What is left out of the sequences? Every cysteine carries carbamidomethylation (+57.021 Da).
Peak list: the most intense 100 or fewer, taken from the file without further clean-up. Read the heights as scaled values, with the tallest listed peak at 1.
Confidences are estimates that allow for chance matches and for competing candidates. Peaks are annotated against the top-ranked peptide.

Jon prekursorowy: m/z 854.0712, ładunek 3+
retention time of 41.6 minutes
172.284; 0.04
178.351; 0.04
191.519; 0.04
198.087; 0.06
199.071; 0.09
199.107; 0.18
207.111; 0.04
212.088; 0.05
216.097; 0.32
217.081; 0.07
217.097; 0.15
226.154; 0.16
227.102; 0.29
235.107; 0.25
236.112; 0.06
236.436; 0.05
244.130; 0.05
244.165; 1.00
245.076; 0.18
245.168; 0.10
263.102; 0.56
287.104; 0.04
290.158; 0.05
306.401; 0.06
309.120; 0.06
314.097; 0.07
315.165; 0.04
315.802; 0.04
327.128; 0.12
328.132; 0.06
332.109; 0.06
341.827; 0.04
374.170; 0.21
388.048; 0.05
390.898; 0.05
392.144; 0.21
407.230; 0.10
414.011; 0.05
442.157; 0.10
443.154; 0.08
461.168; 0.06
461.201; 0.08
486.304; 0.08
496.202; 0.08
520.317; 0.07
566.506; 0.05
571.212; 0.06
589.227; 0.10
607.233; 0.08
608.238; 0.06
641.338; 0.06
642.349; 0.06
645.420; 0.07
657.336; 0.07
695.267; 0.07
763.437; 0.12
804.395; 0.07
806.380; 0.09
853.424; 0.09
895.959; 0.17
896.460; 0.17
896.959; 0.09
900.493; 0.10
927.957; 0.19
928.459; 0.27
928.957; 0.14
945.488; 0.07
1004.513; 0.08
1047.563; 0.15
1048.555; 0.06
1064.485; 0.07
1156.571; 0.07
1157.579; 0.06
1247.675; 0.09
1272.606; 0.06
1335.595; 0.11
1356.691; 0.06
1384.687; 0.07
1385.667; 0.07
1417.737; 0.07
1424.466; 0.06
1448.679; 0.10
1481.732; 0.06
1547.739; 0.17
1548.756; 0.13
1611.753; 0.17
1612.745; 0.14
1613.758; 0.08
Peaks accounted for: y2-H2O 226.154 | a2 235.107 | a2 13C 236.112 | y2 244.165 | y2 13C 245.168 | b2 263.102 | internal DES-H2O 314.097 | internal SQV 315.165 | internal DES 332.109 | internal PEF 374.170 | b3 392.144 | y3 407.230 | b4-H2O 461.168 | internal PEFS 461.201 | y4 520.317 | b5-H2O 589.227 | b5 607.233 | internal PEFSM(+15.99) 608.238 | internal PEFSM(+15.99)S 695.267 | y6 763.437 | y15-CH4SO^2 895.959 | y15-CH4SO^2 13C 896.460 | y15-CH4SO^2 13C2 896.959 | y7 900.493 | y15^2 927.957 | y15^2 13C 928.459 | y15^2 13C2 928.957 | y8 1047.563 | y10 1247.675 | y12-CH4SO 1417.737 | y12 1481.732
Sequence: FDESQVPEFSM(+15.99)SIFHKDLYPK [0.99]
Mods: oxidation on M11 | Calculated mass: 2559.1992 Da | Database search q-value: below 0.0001 | Taxon: Flavobacterium johnsoniae | Observed mass: 2559.192 Da | Residues whose order the peaks leave open: F1-D2, S4-Q5, P7-F9, S10-M11, S12-I13, K16-D17, P20-K21

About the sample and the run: organism=Flavobacterium johnsoniae UW101. Sample conditions: strain: UW101; extract: SDS-PAGE gel bands, trypsin digest. The digestion used trypsin. The instrument used was Orbitrap Fusion Lumos.